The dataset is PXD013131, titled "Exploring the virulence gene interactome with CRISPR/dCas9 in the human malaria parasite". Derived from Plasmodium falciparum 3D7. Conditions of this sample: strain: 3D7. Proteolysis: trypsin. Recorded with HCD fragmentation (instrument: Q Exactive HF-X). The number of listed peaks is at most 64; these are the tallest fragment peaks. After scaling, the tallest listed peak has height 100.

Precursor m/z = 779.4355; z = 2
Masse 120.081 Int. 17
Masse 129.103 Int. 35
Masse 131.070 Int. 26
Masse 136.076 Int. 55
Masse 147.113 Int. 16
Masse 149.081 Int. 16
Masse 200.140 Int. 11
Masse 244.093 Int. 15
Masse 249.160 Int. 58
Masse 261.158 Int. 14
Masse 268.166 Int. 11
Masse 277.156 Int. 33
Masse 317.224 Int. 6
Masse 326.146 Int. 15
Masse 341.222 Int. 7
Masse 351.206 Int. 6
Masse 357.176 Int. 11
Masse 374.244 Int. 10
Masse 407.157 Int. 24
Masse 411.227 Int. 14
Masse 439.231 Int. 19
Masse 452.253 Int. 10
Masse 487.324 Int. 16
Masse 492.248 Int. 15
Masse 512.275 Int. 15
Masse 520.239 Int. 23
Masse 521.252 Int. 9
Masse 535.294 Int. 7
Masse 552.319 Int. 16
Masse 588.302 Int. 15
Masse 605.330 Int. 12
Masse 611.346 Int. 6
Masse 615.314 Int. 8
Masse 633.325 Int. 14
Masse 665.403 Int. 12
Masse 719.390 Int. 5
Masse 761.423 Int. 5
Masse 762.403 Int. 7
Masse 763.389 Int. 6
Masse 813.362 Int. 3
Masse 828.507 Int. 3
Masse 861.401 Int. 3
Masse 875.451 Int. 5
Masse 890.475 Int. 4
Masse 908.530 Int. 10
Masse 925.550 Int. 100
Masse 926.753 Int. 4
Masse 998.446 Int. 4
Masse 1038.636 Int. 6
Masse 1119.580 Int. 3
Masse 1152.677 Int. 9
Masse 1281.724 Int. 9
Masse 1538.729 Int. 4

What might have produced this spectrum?
IYENIPNNILLNK - firm, 99%

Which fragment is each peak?
* 129.103 = y1-H2O
* 136.076 = Y immonium
* 147.113 = y1
* 244.093 = int(EN)
* 249.160 = a2
* 261.158 = y2
* 277.156 = b2
* 326.146 = int(PNN)
* 341.222 = int(NIL)
* 357.176 = int(ENI)
* 374.244 = y3
* 407.157 = int(YEN)
* 439.231 = int(NIPN)
* 487.324 = y4
* 492.248 = a4
* 520.239 = b4
* 552.319 = int(PNNIL)
* 605.330 = a5
* 615.314 = b5-H2O
* 633.325 = b5
* 665.403 = int(PNNILL)
* 828.507 = y7
* 908.530 = y8-NH3
* 925.550 = y8
* 1038.636 = y9
* 1152.677 = y10
* 1281.724 = y11

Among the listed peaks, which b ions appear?
b2, b4 and b5.